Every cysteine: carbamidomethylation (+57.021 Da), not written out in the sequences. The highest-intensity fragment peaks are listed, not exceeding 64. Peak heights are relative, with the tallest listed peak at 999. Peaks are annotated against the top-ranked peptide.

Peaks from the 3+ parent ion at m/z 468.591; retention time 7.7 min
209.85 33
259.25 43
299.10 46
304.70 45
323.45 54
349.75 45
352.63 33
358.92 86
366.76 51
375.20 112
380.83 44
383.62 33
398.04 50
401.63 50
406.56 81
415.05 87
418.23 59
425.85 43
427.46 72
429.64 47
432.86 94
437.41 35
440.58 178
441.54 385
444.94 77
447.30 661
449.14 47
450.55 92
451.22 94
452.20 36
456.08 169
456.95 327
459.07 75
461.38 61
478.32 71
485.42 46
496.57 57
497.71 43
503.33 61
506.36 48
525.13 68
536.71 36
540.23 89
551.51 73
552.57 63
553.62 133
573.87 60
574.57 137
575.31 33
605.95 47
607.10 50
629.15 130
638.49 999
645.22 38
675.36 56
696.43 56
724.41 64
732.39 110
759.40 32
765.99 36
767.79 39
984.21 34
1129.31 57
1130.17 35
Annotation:
503.33 → y4
574.57 → y5 +A
732.39 → y7 +SA
366.76 → y7^2
440.58 → y8^2 +M(+15.99)
540.23 → y10^2 +AE
638.49 → y12^2 +PV
525.13 → b5
759.40 → b7 +M(+15.99)S
451.22 → b9^2 +AA
406.56 → b8-H2O^2
629.15 → b12^2 or y12-H2O^2
Match: KPVAEM(+15.99)SAAEVKK (secure)
Theoretical neutral mass: 1402.7490 Da
Intensity explained: 33%
Organism: Trichococcus patagoniensis
Observed mass: 1402.751 Da
Residues the ladder does not order: P2-V3, A4-E5, E10-K13

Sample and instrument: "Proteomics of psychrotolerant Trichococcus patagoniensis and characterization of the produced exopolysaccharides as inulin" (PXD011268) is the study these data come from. In terms of species, the sample is from Trichococcus patagoniensis. Sample conditions: strain: DSM 18806T; material: cells; treatment: growth at 30 °C; extract: French press lysate, in-gel tryptic digest; fraction: gel slice d. The proteins had been digested by trypsin. The spectra come from LTQ Orbitrap, and fragmentation was by CID. MS2 resolution: low (0.5 m/z tolerance).